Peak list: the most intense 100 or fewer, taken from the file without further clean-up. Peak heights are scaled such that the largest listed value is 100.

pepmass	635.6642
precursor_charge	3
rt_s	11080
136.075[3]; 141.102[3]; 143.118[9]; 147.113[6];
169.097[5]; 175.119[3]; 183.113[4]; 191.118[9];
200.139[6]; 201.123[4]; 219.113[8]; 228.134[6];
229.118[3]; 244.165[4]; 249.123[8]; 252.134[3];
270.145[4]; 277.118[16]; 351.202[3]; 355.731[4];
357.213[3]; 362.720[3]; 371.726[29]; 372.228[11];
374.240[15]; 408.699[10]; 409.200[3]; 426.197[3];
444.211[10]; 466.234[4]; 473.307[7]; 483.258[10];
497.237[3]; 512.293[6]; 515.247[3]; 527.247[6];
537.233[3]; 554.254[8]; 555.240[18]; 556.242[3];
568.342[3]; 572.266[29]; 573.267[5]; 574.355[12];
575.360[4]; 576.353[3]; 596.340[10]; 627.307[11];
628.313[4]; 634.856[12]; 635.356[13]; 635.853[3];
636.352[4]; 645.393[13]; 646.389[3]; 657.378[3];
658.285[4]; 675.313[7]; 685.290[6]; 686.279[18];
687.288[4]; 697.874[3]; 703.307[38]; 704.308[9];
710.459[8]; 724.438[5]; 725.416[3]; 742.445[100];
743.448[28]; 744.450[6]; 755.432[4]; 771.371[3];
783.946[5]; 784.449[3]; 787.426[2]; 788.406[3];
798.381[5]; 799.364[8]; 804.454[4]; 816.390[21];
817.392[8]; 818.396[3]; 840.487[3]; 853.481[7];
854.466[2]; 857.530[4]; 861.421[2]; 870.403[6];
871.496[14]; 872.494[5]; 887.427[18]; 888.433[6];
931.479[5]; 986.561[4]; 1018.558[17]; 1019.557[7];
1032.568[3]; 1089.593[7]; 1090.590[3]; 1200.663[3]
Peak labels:
147.113  y1 +K
374.240  y3 +NI
473.307  y4 +V
574.355  y5 +T
645.393  y6 +A
742.445  y7 +P
371.726  y7^2
1018.558  y9 +FE
1089.593  y10 +A
228.134  b2 +[+57.0215]-LG
444.211  b4 +TD
515.247  b5 +A
572.266  b6 +G
703.307  b7 +M
816.390  b8 +L
887.427  b9 +A
357.213  y3-NH3
724.438  y7-H2O
725.416  y7-NH3
362.720  y7-H2O^2
853.481  y8-H2O
854.466  y8-NH3
426.197  b4-H2O
497.237  b5-H2O
554.254  b6-H2O
685.290  b7-H2O
798.381  b8-H2O
143.118  a1
200.139  a2
675.313  a7
141.102  internal-PA-CO
169.097  internal-PA
183.113  internal-TV-H2O
191.118  internal-AF-CO
201.123  internal-TV
219.113  internal-AF
249.123  internal-FE-CO
252.134  internal-PAT-H2O
270.145  internal-PAT
277.118  internal-FE
483.258  internal-PATVN
596.340  internal-PATVNI
372.228  y7^2+i
573.267  b6+i
575.360  y5+i
704.308  b7+i
743.448  y7+i
744.450  y7+2i
817.392  b8+i
818.396  b8+2i
888.433  b9+i
1019.557  y9+i
1090.590  y10+i
Sequence: [+57.0215]-LGTDAGMLAFEPATVNIK
Probability correct: 40%
Other contenders: LGTD[+57.0215]AGMLAFEPATVNIK 15%

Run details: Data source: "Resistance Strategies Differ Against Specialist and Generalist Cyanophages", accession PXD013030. Sample conditions: organism: Synechococcus; treatment: uninfected. The proteins had been digested by trypsin. The instrument in this experiment was Q Exactive; ions were fragmented by HCD.